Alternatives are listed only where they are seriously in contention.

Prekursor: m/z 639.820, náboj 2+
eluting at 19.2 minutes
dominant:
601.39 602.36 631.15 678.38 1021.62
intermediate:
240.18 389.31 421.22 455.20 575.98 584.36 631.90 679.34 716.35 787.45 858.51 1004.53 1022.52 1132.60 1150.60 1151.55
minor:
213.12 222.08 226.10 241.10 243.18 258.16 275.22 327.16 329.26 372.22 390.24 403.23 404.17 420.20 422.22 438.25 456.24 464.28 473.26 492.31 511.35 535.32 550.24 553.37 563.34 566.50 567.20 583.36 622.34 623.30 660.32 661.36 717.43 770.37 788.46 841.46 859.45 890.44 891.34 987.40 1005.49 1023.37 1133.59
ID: KEYAADPDNKK
Reliability: confident, 99%
Mods: none; Formula: C55H87N15O20; Theoretical neutral mass: 1277.6252 Da; Bond coverage: 9 of 10; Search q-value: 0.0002; Precursor neutral mass: 1277.625 Da; Residues the ladder does not order: P7-D8
Peak labels:
m/z 601.39: y5+
m/z 678.38: b6+
m/z 1021.62: y9+
m/z 602.36: y5+ 13C
m/z 631.15: precursor-H2O++
m/z 1150.60: y10+
m/z 858.51: y8+
m/z 1022.52: y9+ 13C
m/z 240.18: b2-H2O+
m/z 679.34: b6+ 13C
m/z 787.45: y7+
m/z 389.31: y3+
m/z 1151.55: y10+ 13C
m/z 1132.60: b10+
m/z 421.22: b3+
m/z 584.36: y5-NH3+
m/z 1004.53: b9+
m/z 716.35: y6+
m/z 575.98: y10++
m/z 890.44: b8+
m/z 258.16: b2+
m/z 563.34: b5+
m/z 492.31: b4+
m/z 511.35: y9++
m/z 859.45: y8+ 13C
m/z 788.46: y7+ 13C
m/z 583.36: y5-H2O+
m/z 275.22: y2+
m/z 660.32: b6-H2O+
m/z 717.43: y6+ 13C
m/z 1005.49: b9+ 13C
m/z 403.23: b3-H2O+
m/z 390.24: y3+ 13C
m/z 535.32: a5+
m/z 422.22: b3+ 13C
m/z 841.46: y8-NH3+
m/z 987.40: b9-NH3+
m/z 372.22: y3-NH3+
m/z 464.28: a4+
m/z 770.37: y7-NH3+

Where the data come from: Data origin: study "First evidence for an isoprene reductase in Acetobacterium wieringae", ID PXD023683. Conditions of this sample: organism: enrichment culture (Acetobacterium wieringae and Comamonas sp.); material: cells; medium: H2/bicarbonate minimal medium; treatment: no isoprene; time: 10 days. For digestion, trypsin was used. The instrument was Orbitrap Fusion Lumos, and the fragmentation method was HCD. MS2 resolution: low (0.5 m/z tolerance).